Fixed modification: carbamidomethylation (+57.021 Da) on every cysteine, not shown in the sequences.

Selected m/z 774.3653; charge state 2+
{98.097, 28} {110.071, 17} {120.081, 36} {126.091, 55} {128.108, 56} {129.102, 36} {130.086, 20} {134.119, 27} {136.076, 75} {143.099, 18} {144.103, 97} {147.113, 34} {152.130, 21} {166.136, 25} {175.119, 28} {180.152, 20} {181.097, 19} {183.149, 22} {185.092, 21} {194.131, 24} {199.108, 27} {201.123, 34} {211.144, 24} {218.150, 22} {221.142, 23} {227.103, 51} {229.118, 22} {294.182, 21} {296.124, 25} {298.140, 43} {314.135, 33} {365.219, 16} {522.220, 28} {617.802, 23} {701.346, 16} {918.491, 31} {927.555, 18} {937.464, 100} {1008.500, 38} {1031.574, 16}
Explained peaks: y1 +K at 147.113, y2 +F at 294.182, y3 +A at 365.219, y8 at 937.464, y9 +A at 1008.500, y11++ +PE at 617.802, b2 +EP at 227.103, b3 +S at 314.135, y1-H2O at 129.102, y1-NH3 at 130.086, b3-H2O at 296.124, b5-H2O at 522.220, a2 at 199.108, internal-PEA at 298.140, imm F at 120.081
Peptide: EPSPEAPMCALAFK (firm)
Chemical formula: C68H106N16O21S2 | Precursor error: +0.0 ppm | Share of listed intensity explained: 41% | Bond coverage: 7 of 13 | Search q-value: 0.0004 | Neutral mass: 1546.716 Da | Order taken from the database: E1-P2, P4-E5, P7-L11

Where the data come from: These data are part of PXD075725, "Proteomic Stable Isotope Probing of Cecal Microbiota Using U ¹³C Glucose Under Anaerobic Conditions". Sample details: organism: mouse cecal microbiota; treatment: 100% U-13C glucose labelling; medium: deoxygenated M9 medium with 0.3 g/L sodium thioglycolate; setting: anaerobic incubation. Cleavage enzyme: trypsin. Note that the data were acquired on Orbitrap Fusion Lumos with HCD fragmentation.